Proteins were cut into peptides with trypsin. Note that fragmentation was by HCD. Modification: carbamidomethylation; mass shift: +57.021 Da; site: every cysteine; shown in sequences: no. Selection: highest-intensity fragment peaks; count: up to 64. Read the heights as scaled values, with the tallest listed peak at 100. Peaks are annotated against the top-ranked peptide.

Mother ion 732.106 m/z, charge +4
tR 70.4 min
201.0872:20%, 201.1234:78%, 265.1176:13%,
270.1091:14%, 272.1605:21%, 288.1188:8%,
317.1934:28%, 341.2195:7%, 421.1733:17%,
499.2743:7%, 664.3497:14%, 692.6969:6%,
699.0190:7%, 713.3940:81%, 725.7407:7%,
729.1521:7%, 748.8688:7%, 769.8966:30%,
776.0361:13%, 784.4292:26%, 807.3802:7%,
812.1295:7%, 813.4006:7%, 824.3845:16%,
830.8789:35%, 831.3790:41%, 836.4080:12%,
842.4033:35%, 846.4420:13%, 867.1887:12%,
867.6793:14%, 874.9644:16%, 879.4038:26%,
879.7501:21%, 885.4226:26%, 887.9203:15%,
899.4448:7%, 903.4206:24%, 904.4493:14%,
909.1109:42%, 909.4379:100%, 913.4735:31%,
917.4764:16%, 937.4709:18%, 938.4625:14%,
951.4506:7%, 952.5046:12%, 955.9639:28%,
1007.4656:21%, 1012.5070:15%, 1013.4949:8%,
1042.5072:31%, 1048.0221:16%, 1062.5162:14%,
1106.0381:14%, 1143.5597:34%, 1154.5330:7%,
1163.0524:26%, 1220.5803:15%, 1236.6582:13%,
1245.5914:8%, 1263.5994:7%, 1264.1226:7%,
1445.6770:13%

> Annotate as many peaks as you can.
| m/z | ion |
|---|---|
| 201.09 | internal AE |
| 201.12 | b2 |
| 270.11 | internal AES-H2O |
| 272.16 | b3 |
| 288.12 | internal AES |
| 317.19 | y3 |
| 699.02 | y19+++ |
| 713.39 | y7 |
| 784.43 | y8 |
| 813.40 | y22+++ |
| 831.38 | b8 |
| 842.40 | y23+++ |
| 885.42 | y24+++ |
| 909.11 | y25+++ |
| 909.44 | y25+++ iso1 |
| 913.47 | y9 |
| 955.96 | y17++ |
| 1012.51 | y18++ |
| 1042.51 | y10 |
| 1048.02 | y19++ |
| 1143.56 | y11 |
| 1154.53 | y21-NH3++ |
| 1163.05 | y21++ |
| 1263.60 | y12-NH3 |
| 1445.68 | b13 |

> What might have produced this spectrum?
SLAESIDDALNCRSLHTEEAPALDAAR
Reliability: 99%
Runners-up: -

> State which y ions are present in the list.
y3, y7, y8, y9, y10, y11, y17, y18, y19, y21, y22, y23, y24 and y25.

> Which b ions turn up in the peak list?
b2, b3, b8 and b13.

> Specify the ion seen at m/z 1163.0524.
m/z 1163.0524 is identified as y21++, representing the last 21 residues (DDALNCRSLHTEEAPALDAAR), charge 2+.

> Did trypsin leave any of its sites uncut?
1 found, after R13.